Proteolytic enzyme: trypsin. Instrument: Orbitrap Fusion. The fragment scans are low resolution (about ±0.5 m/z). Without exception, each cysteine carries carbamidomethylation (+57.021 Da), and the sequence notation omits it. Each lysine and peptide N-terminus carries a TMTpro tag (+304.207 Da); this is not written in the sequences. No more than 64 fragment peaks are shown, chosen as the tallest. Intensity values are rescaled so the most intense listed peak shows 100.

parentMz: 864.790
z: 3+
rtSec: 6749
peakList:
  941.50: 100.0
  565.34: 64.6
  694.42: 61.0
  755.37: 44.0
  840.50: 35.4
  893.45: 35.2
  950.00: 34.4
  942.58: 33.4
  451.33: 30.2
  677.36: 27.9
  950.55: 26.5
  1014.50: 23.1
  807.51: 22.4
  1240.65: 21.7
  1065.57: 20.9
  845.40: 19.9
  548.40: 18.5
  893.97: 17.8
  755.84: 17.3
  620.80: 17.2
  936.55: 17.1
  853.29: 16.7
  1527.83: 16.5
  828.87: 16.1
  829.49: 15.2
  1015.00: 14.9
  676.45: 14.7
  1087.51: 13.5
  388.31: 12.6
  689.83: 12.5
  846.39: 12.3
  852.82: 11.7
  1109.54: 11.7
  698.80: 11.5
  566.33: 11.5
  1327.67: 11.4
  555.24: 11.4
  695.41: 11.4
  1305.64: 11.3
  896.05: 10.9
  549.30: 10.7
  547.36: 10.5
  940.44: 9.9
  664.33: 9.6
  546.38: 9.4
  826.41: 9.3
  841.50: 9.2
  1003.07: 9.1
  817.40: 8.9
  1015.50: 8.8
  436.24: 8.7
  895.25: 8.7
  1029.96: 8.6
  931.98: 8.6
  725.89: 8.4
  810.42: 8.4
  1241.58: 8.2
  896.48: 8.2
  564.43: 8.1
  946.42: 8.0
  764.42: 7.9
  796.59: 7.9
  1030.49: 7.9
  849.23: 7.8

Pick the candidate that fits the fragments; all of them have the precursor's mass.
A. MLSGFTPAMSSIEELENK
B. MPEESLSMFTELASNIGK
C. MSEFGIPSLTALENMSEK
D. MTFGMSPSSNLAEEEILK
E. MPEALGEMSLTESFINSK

The answer is A.

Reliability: 99%
Peak labels: 941.50 [b6]; 565.34 [y2]; 694.42 [y3]; 755.37 [b12-H2O^2]; 840.50 [b5]; 893.45 [b14^2]; 950.00 [b15^2]; 942.58 [b6 13C]; 451.33 [y1]; 677.36 [y3-NH3 or y9^2]; 1014.50 [b16^2]; 807.51 [y4]; 1240.65 [b9]; 1065.57 [y6]; 620.80 [b9^2]; 936.55 [y5]; 1527.83 [b12]; 828.87 [b13^2]; 676.45 [y3-H2O]; 1109.54 [b8]; 566.33 [y2 13C]; 1327.67 [b10]; 695.41 [y3 13C]; 547.36 [y2-H2O]; 664.33 [b10^2]; 826.41 [y12^2]; 841.50 [b5 13C]; 817.40 [y12-H2O^2]; 436.24 [b1]; 1241.58 [b9 13C]; 764.42 [b12^2]